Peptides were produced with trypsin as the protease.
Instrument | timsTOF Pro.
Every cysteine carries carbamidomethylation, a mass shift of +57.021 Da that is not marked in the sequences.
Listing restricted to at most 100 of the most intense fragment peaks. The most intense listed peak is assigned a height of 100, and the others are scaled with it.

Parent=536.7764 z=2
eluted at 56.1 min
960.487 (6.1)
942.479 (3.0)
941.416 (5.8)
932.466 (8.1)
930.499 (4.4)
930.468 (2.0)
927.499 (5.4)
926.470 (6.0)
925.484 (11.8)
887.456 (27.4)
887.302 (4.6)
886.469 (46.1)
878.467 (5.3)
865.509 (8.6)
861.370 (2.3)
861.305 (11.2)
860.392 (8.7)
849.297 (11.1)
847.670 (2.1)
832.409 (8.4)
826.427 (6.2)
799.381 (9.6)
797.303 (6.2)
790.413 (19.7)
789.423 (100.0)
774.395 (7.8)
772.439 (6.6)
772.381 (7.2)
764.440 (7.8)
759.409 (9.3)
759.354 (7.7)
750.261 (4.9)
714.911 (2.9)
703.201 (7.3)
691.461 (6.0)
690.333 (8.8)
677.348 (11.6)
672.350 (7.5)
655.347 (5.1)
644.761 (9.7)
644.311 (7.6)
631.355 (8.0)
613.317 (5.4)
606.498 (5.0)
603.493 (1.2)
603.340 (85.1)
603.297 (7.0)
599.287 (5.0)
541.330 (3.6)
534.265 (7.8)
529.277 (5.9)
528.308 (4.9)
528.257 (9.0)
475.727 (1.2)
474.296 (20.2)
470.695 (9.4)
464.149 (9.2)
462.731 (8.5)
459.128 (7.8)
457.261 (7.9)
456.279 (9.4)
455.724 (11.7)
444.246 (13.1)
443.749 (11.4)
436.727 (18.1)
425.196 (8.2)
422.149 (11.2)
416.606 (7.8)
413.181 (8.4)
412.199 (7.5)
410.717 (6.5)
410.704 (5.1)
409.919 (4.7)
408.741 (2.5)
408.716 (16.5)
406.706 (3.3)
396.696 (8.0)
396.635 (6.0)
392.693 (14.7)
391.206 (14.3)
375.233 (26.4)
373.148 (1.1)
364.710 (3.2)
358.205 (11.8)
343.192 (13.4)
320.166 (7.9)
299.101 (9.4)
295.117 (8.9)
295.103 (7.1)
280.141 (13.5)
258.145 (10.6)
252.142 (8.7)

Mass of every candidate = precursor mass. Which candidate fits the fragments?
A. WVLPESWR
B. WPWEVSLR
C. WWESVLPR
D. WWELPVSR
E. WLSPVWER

Chosen: B (WPWEVSLR). Looking at matched b and y ions, we get 2 for A, 6 for B, 2 for C, 2 for D and 2 for E.

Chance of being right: 0.99
Fragment matches: 358.205 y3-17, 375.233 y3, 413.181 internal-PWE, 443.749 y7(2+), 474.296 y4, 528.257 parent-17(2+), 603.340 y5, 772.381 y6-17, 789.423 y6, 886.469 y7